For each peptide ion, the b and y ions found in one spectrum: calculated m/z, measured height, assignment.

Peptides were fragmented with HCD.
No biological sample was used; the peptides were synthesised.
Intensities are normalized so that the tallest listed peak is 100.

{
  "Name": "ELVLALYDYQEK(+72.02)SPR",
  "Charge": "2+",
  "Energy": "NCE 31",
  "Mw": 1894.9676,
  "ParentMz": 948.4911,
  "peak_list": [[175.12, 29, "y1"], [243.13, 100, "b2"], [272.17, 41, "y2"], [342.20, 66, "b3"], [359.20, 54, "y3"], [455.29, 14, "b4"], [490.25, 2, "y7^2"], [526.32, 32, "b5"], [559.32, 15, "y4"], [629.29, 2, "y9^2"], [639.41, 6, "b6"], [688.36, 12, "y5"], [721.35, 1, "y11^2"], [769.39, 1, "b12^2"], [802.47, 1, "b7"], [816.42, 10, "y6"], [917.50, 2, "b8"], [979.48, 24, "y7"], [1094.51, 30, "y8"], [1257.57, 48, "y9"], [1370.66, 27, "y10"], [1441.70, 27, "y11"], [1554.78, 3, "y12"], [1653.85, 1, "y13"]]
}

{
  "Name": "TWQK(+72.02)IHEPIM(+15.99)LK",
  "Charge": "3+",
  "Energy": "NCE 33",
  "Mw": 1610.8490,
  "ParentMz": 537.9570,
  "peak_list": [[147.11, 49, "y1"], [260.20, 35, "y2"], [288.13, 69, "b2"], [309.19, 4, "y5^2"], [407.23, 24, "y3"], [416.19, 4, "b3"], [433.73, 4, "b6^2"], [442.24, 26, "y7^2"], [498.78, 15, "y8^2"], [520.32, 5, "y4"], [598.84, 43, "y9^2"], [616.31, 6, "b4"], [617.37, 100, "y5"], [662.87, 51, "y10^2"], [729.39, 6, "b5"], [746.41, 29, "y6"], [755.91, 24, "y11^2"], [866.45, 5, "b6"], [883.47, 56, "y7"], [996.55, 25, "y8"], [1196.67, 6, "y9"]]
}

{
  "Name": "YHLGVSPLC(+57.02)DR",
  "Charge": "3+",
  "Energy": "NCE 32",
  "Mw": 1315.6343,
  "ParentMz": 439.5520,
  "peak_list": [[175.12, 57, "y1"], [225.59, 1, "y3^2"], [290.15, 13, "y2"], [301.13, 50, "b2"], [329.17, 6, "b6^2"], [330.66, 56, "y5^2"], [374.18, 11, "y6^2"], [377.70, 7, "b7^2"], [414.21, 18, "b3"], [450.18, 100, "y3"], [471.24, 16, "b4"], [563.26, 58, "y4"], [570.30, 16, "b5"], [657.34, 44, "b6"], [660.31, 60, "y5"], [747.35, 11, "y6"], [754.39, 5, "b7"], [867.47, 1, "b8"]]
}

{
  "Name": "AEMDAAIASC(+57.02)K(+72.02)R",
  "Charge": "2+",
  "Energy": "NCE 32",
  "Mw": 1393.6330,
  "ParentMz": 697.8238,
  "peak_list": [[175.12, 36, "y1"], [201.09, 100, "b2"], [332.13, 11, "b3"], [447.15, 14, "b4"], [518.19, 23, "b5"], [589.23, 22, "b6"], [597.78, 1, "y10^2"], [702.31, 3, "b7"]]
}

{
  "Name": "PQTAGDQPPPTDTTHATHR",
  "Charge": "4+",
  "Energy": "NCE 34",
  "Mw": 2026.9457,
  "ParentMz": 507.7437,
  "peak_list": [[175.12, 73, "y1"], [226.12, 38, "b2"], [327.17, 10, "b3"], [379.52, 7, "y10^3"], [398.20, 11, "b4"], [411.87, 13, "y11^3"], [412.21, 9, "y7^2"], [413.23, 16, "y3"], [444.22, 11, "y12^3"], [455.22, 10, "b5"], [484.26, 20, "y4"], [520.25, 13, "y9^2"], [568.78, 68, "y10^2"], [570.25, 27, "b6"], [617.30, 100, "y11^2"], [621.32, 22, "y5"], [665.83, 11, "y12^2"], [698.31, 16, "b7"], [722.37, 15, "y6"], [823.42, 13, "y7"], [938.44, 19, "y8"], [1039.49, 9, "y9"], [1136.54, 20, "y10"]]
}

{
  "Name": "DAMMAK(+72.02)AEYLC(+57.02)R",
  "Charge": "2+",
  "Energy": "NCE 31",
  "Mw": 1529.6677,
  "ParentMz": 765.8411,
  "peak_list": [[175.12, 100, "y1"], [187.07, 50, "b2"], [318.11, 78, "b3"], [448.23, 1, "y3"], [449.15, 15, "b4"], [506.25, 4, "y7^2"], [520.19, 14, "b5"], [541.77, 6, "y8^2"], [672.81, 1, "y10^2"], [720.31, 10, "b6"], [920.39, 3, "b8"]]
}

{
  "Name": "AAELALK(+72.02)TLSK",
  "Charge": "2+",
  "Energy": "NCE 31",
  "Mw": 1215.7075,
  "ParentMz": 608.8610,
  "peak_list": [[143.08, 100, "b2"], [147.11, 34, "y1"], [234.14, 35, "y2"], [272.12, 82, "b3"], [324.70, 2, "y5^2"], [347.23, 17, "y3"], [381.24, 9, "y6^2"], [385.21, 34, "b4"], [416.76, 6, "y7^2"], [448.28, 39, "y4"], [456.25, 19, "b5"], [473.30, 5, "y8^2"], [569.33, 3, "b6"], [648.39, 43, "y5"], [761.48, 63, "y6"], [769.45, 2, "b7"], [832.51, 97, "y7"], [945.60, 40, "y8"], [983.58, 2, "b9"], [1070.61, 1, "b10"], [1074.64, 14, "y9"], [1145.68, 3, "y10"]]
}

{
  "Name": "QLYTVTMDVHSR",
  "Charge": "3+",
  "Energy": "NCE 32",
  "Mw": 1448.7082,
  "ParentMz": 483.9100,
  "peak_list": [[175.12, 100, "y1"], [200.11, 42, "y3^2"], [242.15, 19, "b2"], [249.64, 30, "y4^2"], [307.16, 28, "y5^2"], [372.68, 28, "y6^2"], [399.21, 74, "y3"], [405.21, 21, "b3"], [423.20, 90, "y7^2"], [472.73, 15, "y8^2"], [498.28, 37, "y4"], [523.26, 1, "y9^2"], [613.31, 97, "y5"], [706.38, 15, "b6"], [744.35, 76, "y6"], [845.39, 78, "y7"], [944.46, 27, "y8"], [1045.51, 10, "y9"]]
}

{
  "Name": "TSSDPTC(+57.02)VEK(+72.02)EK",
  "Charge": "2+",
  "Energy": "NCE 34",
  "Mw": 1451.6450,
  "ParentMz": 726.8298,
  "peak_list": [[147.11, 71, "y1"], [189.09, 100, "b2"], [276.16, 25, "y2"], [391.15, 23, "b4"], [432.71, 78, "y6^2"], [476.27, 63, "y3"], [605.31, 47, "y4"], [704.38, 37, "y5"]]
}